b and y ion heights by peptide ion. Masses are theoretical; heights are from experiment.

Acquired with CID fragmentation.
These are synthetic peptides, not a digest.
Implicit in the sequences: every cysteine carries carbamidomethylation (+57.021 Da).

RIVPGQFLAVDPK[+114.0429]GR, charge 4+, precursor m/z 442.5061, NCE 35
135.600   20 b2++
175.119   10 y1
185.134   30 b3++
191.115   20 y4+++
232.140   40 y2
233.660   80 b4++
262.171   100 b5++
270.192   30 b2
286.169   899 y4++
323.854   80 y8+++
326.200   460 b6++
343.683   170 y5++
369.261   729 b3
372.877   480 y9+++
393.217   200 y6++
399.735   529 b7++
415.563   230 y10+++
428.735   689 y7++
434.570   60 y11+++
456.277   200 b8++
466.314   10 b4
466.921   270 y12+++
474.278   10 y3
485.277   659 y8++
491.795   280 b9++
499.944   30 y13+++
512.628   20 b13+++
523.335   170 b5
531.635   20 b14+++
537.639   50 y14+++
541.329   150 b10++
558.812   999 y9++
571.331   150 y4
598.843   240 b11++
622.841   100 y10++
651.394   380 b6
686.358   90 y5
699.878   30 y12++
785.426   20 y6
798.462   130 b7
856.464   30 y7

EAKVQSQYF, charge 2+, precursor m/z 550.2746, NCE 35
166.086   279 y1
201.087   21 b2
329.182   999 b3
428.250   193 b4
450.235   161 y7++
457.208   140 y3
467.735   795 b8++
485.753   344 y8++
544.240   21 y4
556.309   54 b5
643.341   43 b6
672.299   129 y5
771.400   354 b7
899.462   140 y7
934.463   269 b8
970.499   21 y8

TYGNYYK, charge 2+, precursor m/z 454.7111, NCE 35
265.118   210 b2
310.176   10 y2
404.187   40 y6++
587.282   20 y4
644.304   999 y5
807.367   50 y6

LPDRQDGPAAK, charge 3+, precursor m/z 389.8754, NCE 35
211.144   10 b2
363.182   40 b6++
421.728   20 y8++
443.261   40 y5
475.738   10 b9++
479.241   190 y9++
511.257   10 b10++
527.767   999 y10++

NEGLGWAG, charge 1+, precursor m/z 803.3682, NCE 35
244.093   58 b2
301.114   101 b3
333.156   14 y3
390.177   58 y4
414.198   217 b4
471.220   101 b5
503.261   58 y5
560.283   304 y6
657.299   999 b6
689.325   87 y7
728.336   854 b7

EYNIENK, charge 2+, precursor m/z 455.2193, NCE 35
147.113   20 y1
261.156   160 y2
293.113   20 b2
309.166   40 y5++
390.198   999 y3
407.156   10 b3
503.282   300 y4
520.240   10 b4
617.325   120 y5
649.283   30 b5
763.326   10 b6

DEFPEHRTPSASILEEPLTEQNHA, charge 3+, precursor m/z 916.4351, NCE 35
299.633   10 y5++
341.157   40 y3
350.156   10 y6++
378.153   10 b6++
392.145   20 b3
406.698   20 y7++
455.225   140 y8++
456.204   40 b7++
469.215   50 y4
489.198   20 b4
506.728   20 b8++
519.746   40 y9++
555.254   60 b9++
584.267   30 y10++
598.258   170 y5
618.241   40 b5
634.289   90 b11++
640.810   30 y11++
677.805   240 b12++
697.352   50 y12++
699.306   270 y6
734.347   539 b13++
740.868   90 y13++
755.299   110 b6
776.386   110 y14++
790.889   809 b14++
812.390   110 y7
819.902   80 y15++
855.410   999 b15++
868.429   150 y16++
909.442   340 y8
919.931   60 b16++
968.458   130 b17++
997.003   70 y18++
1012.448   80 b8
1025.000   130 b18++
1038.485   390 y9
1065.532   140 y19++
1075.524   110 b19++
1109.501   20 b9
1130.054   60 y20++
1140.045   130 b20++
1167.528   549 y10
1178.580   400 y21++
1196.533   30 b10
1204.074   70 b21++
1252.114   50 y22++
1261.096   80 b22++
1267.570   60 b11
1280.612   430 y11
1316.635   20 y23++
1329.625   20 b23++
1354.602   40 b12
1393.696   30 y12
1467.686   60 b13
1480.728   20 y13
1551.765   20 y14
1580.770   30 b14
1709.813   10 b15
1838.856   30 b16

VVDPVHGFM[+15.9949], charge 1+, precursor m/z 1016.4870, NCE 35
313.122   20 y2
370.143   20 y3
507.202   390 y4
510.292   60 b5
606.270   20 y5
647.351   360 b6
703.323   999 y6
704.373   230 b7
818.350   160 y7
851.441   659 b8
917.419   20 y8

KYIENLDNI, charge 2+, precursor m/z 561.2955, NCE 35
246.145   202 y2
292.166   50 b2
361.172   182 y3
381.213   30 b6++
405.250   363 b3
438.727   81 b7++
474.256   202 y4
495.748   999 b8++
534.292   383 b4
588.299   202 y5
648.335   141 b5
717.341   282 y6
761.419   404 b6
830.425   50 y7
876.446   464 b7
990.489   596 b8
993.489   20 y8